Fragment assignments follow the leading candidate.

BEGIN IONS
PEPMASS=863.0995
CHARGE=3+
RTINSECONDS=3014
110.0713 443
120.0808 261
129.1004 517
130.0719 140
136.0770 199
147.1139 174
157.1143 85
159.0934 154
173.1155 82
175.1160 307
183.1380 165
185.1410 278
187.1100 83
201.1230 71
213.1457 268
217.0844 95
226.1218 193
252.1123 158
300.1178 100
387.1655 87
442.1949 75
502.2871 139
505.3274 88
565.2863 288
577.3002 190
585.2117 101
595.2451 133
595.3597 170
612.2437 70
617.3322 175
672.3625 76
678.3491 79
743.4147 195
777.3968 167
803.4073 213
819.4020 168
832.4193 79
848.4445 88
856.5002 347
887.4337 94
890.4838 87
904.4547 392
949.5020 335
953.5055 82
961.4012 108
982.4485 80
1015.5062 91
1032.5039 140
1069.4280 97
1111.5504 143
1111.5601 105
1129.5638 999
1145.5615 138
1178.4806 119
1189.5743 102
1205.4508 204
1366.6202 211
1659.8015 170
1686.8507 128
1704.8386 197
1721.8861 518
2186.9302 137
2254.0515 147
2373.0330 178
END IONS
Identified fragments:
- 175.1160: y1 +R
- 617.3322: y5
- 803.4073: y6 +W
- 904.4547: y7 +T
- 1032.5039: y8 +Q
- 1129.5638: y9 +P
- 565.2863: y9++
- 672.3625: b5
- 743.4147: b6 +A
- 856.5002: b7 +I
- 887.4337: y7-NH3
- 1111.5504: y9-H2O
- 300.1178: int(PSD)
- 442.1949: int(SEPQ)
- 159.0934: imm W
Call: LKEW(+15.99)VAIPSDSSEPQTWDEVVR
Estimated confidence: doubtful
Also possible: none found

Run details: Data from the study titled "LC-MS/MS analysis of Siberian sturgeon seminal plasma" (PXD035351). The material is from Acipenser baerii. Sample details: material: seminal plasma; treatment: LH-RH injection. Protease used: trypsin. Acquisition was done on Orbitrap Exploris 480.